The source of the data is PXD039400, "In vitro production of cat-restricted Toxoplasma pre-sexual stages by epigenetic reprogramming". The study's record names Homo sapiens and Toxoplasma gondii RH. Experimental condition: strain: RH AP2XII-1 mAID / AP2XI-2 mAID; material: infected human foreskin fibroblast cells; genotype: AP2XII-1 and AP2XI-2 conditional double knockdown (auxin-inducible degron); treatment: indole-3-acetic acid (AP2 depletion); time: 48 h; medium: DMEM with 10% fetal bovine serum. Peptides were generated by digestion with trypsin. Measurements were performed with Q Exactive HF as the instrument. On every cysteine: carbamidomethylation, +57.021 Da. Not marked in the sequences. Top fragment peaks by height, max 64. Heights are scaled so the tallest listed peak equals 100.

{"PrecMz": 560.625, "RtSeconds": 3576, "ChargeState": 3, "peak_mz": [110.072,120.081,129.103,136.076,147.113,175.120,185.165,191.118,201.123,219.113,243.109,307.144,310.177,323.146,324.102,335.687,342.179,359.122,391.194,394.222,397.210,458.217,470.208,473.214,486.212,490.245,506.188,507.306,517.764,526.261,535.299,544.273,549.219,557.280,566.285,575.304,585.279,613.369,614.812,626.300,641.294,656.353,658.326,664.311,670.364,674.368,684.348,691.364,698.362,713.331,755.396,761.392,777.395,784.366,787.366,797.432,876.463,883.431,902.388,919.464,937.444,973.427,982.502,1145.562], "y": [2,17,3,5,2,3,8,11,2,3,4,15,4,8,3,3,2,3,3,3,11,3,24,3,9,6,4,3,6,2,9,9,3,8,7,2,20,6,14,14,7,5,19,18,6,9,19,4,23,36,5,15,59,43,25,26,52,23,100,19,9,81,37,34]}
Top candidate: IVANHYVVASGVYCK - very high
PTMs: only the fixed ones
Molecular formula: C76H118N20O21S
Calculated monoisotopic mass: 1678.8501 Da
Matched intensity: 35%
Backbone bonds with an ion: 9 of 14
From protein: Putative ran binding family protein 1 (BN1205_014550, A0A0F7UTQ6)
Protein positions: 114-128
Protein's organism: Toxoplasma gondii
Observed mass: 1678.853 Da
Order not fixed by the main ion series: I1-H5, G11-V12
Fragment annotation:
* 784.366 = y7
* 982.502 = y9
* 713.331 = y6
* 1145.562 = y10
* 797.432 = b7
* 470.208 = y3
* 698.362 = b6
* 883.431 = y8
* 307.144 = y2
* 626.300 = y5
* 535.299 = b5
* 486.212 = ANHY internal
* 323.146 = ANH internal
* 185.165 = a2
* 670.364 = a6
* 136.076 = Y immonium
* 507.306 = a5
* 129.103 = y1-H2O
* 110.072 = H immonium
* 147.113 = y1
Another precursor seems to contribute: NQVLCLSER [z=2] - y1 175.120, b2 243.109, b3 342.179, y3 391.194, y5 664.311, y6 777.395, y7 876.463